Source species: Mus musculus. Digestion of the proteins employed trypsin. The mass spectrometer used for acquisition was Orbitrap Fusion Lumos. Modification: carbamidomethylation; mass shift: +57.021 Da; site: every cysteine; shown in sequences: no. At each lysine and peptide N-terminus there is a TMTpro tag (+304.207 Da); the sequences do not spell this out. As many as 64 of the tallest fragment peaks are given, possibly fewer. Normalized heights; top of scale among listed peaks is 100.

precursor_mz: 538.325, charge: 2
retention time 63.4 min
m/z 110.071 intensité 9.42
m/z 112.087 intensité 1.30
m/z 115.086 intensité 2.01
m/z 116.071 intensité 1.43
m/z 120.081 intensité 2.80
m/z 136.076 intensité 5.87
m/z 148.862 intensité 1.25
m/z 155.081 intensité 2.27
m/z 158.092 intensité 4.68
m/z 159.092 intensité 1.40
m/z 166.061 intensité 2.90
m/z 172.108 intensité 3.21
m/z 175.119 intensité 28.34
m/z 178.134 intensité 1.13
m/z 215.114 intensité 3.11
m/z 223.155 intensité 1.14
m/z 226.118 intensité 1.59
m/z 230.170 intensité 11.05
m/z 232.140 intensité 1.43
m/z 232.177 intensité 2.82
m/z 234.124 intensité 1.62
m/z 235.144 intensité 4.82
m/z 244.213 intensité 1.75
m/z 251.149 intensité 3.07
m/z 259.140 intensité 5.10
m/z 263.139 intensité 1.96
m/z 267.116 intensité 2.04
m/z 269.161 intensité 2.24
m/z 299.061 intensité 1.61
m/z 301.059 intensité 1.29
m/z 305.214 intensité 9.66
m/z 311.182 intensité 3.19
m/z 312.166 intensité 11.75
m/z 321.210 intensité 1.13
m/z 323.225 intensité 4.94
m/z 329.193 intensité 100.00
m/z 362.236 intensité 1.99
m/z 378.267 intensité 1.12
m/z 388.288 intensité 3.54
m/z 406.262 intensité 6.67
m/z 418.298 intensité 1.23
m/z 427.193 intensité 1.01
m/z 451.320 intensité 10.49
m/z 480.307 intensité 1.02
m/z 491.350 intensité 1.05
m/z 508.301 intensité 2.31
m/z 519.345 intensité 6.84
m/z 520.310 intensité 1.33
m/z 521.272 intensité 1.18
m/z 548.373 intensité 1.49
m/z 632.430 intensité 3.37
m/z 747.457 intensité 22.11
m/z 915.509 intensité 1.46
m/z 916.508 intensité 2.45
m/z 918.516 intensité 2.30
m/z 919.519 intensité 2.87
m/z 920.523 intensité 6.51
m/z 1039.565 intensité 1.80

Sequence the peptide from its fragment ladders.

The uncharged mass of the precursor at m/z 538.325 (2+) is 1074.635 Da.

y ladder, read from the C-terminal end, beginning with water plus a proton (19.018):
y1 175.119: +156.101 = R
y2 232.140: +57.021 = G
y3 329.193: +97.053 = P
From the last y ion up to MH+: 746.45 = unidentified residues

b series (read from the N-terminus; start 1.007, a proton):
b1 406.262: +405.255 = T with the terminal +304.21
b2 519.345: +113.083 = L/I
b3 632.430: +113.085 = L/I
b4 747.457: +115.027 = D
End of the b ladder to MH+ - H2O: 310.18 = unidentified residues

The matched peptide is TLLDPGR, calculated mass 1074.636 Da. The ladders do not distinguish L from I.

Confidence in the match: 98%
Interpreted peaks: 112.087 immonium R-17 | 155.081 int(PG) | 158.092 y1-17 | 175.119 y1 | 215.114 y2-17 | 232.140 y2 | 305.214 intact tag | 311.182 y3-18 | 312.166 y3-17 | 329.193 y3 | 378.267 a1 | 406.262 b1 | 427.193 y4-17 | 491.350 a2 | 519.345 b2 | 632.430 b3 | 747.457 b4